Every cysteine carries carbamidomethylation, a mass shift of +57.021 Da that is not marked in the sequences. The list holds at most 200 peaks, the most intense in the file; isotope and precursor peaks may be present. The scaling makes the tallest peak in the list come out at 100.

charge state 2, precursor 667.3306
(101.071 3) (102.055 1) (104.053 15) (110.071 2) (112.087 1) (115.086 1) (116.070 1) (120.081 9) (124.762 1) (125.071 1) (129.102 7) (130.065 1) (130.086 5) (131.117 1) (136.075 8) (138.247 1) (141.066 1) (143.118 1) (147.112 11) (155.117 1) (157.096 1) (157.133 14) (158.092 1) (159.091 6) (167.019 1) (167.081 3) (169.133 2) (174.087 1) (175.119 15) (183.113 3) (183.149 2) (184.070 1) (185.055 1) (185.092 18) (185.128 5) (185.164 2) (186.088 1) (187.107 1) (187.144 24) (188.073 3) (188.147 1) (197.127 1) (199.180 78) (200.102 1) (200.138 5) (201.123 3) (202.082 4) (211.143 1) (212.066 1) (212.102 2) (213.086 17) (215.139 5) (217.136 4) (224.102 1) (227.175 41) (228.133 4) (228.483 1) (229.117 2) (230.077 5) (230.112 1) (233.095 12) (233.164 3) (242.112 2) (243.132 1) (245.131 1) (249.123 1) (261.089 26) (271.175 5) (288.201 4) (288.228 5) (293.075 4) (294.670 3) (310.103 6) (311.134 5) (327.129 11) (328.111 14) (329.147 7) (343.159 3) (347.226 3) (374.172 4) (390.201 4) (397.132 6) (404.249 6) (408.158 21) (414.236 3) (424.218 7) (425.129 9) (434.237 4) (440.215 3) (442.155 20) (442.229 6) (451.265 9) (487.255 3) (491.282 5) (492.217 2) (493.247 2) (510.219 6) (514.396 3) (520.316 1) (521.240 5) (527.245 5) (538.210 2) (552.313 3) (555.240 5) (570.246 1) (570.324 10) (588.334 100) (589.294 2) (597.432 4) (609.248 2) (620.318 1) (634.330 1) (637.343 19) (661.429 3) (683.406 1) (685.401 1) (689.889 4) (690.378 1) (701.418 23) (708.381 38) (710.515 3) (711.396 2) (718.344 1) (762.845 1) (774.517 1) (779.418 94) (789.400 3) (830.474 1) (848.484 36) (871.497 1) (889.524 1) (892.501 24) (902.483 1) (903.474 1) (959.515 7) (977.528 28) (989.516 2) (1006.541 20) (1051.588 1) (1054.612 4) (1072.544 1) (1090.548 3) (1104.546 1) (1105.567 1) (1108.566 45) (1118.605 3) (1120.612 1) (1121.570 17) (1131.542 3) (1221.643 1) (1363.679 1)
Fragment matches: 175.12 (y1 +R); 288.20 (y2 +L); 451.27 (y3 +Y); 637.34 (y4 +W); 708.38 (y5 +A); 779.42 (y6 +A); 892.50 (y7 +I); 1006.54 (y8 +N); 1121.57 (y9 +D); 213.09 (b2 +DP); 328.11 (b3 +D); 442.16 (b4 +N); 555.24 (b5 +I); 158.09 (y1-NH3); 271.18 (y2-NH3); 434.24 (y3-NH3); 620.32 (y4-NH3); 989.52 (y8-NH3); 1104.55 (y9-NH3); 310.10 (b3-H2O); 425.13 (b4-NH3); 538.21 (b5-NH3); 609.25 (b6-NH3); 185.09 (a2); 527.25 (a5); 327.13 (internal-PDN); 343.16 (internal-DNI); 440.22 (internal-PDNI); 112.09 (Imm-R-NH3); 136.08 (Imm-Y); 159.09 (Imm-W)
Potential peptides:
1. DPDNIAAWYLR, probability 99%
Modified residues: none | Formula: C61H88N16O18 | Error: +0.3 ppm | Backbone bonds with an ion: 9 of 10 | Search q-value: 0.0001 | Protein: Coagulation factor V (F5, P12259) | Taxon: Homo sapiens | Measured neutral mass: 1332.647 Da | Residues whose order the peaks leave open: D1-P2

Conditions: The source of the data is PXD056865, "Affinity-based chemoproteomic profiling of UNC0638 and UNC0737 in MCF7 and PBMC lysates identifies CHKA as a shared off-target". The analysed material came from Homo sapiens. Experimental condition: strain: peripheral blood mononuclear cells; material: whole cell lysate; extract: affinity pull-down on immobilised UNC0965 (biotinylated UNC0638). Proteins were cut into peptides with trypsin. Instrument | Q Exactive. The peak lists were processed by MaxQuant, which moves fragments of known charge to their 1+ m/z.